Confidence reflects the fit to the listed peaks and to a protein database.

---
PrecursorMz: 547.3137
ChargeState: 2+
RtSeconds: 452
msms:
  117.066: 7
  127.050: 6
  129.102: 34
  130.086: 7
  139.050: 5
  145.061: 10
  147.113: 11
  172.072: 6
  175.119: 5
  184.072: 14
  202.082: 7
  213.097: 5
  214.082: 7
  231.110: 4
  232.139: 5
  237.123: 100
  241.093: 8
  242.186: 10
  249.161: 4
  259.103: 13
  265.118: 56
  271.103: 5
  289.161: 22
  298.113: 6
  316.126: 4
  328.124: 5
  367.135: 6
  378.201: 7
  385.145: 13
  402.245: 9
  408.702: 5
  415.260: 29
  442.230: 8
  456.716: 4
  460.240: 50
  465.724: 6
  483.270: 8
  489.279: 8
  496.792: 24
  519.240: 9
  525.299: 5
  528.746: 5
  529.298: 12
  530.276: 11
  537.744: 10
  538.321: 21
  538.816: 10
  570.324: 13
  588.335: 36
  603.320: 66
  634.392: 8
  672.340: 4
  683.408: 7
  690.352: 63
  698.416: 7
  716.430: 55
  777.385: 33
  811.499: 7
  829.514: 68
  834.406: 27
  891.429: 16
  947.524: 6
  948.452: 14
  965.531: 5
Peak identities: [(147.11, "y1 +K"), (460.24, "y4 +PSE"), (588.34, "y5 +K"), (716.43, "y6 +K"), (829.51, "y7 +I"), (415.26, "y7^2"), (496.79, "y8^2 +Y"), (265.12, "b2 +TY"), (378.20, "b3 +I"), (634.39, "b5 +KK"), (947.52, "b8 +PSE"), (129.10, "y1-18"), (130.09, "y1-17"), (442.23, "y4-18"), (570.32, "y5-18"), (698.42, "y6-18"), (811.50, "y7-18"), (237.12, "a2"), (242.19, "internal-IK")]
Rank 1: TYIKKPSEK
P(correct): 90%
Lower-ranked matches: -
PTMs: none
Calculated mass: 1092.6179 Da
Intensity explained: 50%
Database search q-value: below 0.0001
Protein: Phosphoribosylformylglycinamidine synthase subunit PurL (purL, B2UP02)
Protein's organism: Akkermansia muciniphila

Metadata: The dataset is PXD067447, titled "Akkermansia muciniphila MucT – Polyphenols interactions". Species: Akkermansia muciniphila ATCC BAA-835. Recorded for this sample: strain: MucT (ATCC BAA-835); material: cells; medium: basal medium; treatment: vehicle control; time: 21 h. Enzymatic digestion was performed using trypsin. Instrument = Orbitrap Exploris 480; fragmentation = HCD.